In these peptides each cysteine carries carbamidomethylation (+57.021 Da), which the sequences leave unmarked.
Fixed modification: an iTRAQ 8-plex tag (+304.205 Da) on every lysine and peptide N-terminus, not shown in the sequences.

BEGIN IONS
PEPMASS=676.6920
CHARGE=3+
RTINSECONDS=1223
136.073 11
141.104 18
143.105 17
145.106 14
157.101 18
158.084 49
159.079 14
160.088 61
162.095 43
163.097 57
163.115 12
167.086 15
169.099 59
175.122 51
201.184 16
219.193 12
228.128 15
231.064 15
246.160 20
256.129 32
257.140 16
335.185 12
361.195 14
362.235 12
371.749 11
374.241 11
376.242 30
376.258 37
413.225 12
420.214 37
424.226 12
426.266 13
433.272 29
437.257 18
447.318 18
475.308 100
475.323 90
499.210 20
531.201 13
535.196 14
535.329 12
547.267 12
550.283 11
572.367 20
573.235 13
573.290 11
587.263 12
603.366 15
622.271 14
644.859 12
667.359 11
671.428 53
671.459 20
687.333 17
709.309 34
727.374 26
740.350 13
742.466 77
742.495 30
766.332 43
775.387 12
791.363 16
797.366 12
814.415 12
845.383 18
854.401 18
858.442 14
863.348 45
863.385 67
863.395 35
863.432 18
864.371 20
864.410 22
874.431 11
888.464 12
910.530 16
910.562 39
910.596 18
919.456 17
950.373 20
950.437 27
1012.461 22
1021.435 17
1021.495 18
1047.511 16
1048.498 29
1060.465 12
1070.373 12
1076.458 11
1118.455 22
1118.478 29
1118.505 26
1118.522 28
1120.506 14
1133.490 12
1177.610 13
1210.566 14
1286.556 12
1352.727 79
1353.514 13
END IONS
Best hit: AVPVAPAPASPGSSDSSAR (almost certain)
Elemental formula: C79[13C]7H142N25[15N]O30
From protein: Microtubule associated protein 1S (MAP1S, A0ABI8ASN9)
Position in protein: 756-774
Peak assignments:
- 175.122: y1
- 246.160: y2
- 256.129: int. PAS
- 420.214: y4
- 447.318: a2
- 475.323: b2
- 531.201: int. PGSSDS
- 572.367: b3
- 622.271: y6
- 671.428: b4
- 709.309: y7
- 742.466: b5
- 766.332: y8
- 845.383: y9-H2O
- 863.385: y9
- 910.562: b7
- 1021.435: y11
- 1118.505: y12

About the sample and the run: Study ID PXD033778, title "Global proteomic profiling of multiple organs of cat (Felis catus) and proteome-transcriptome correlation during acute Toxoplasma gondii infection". The origin of the sample is Felis catus. Recorded for this sample: time: 7 days post-infection. Protease used: trypsin. Mass spectrometer: TripleTOF 5600.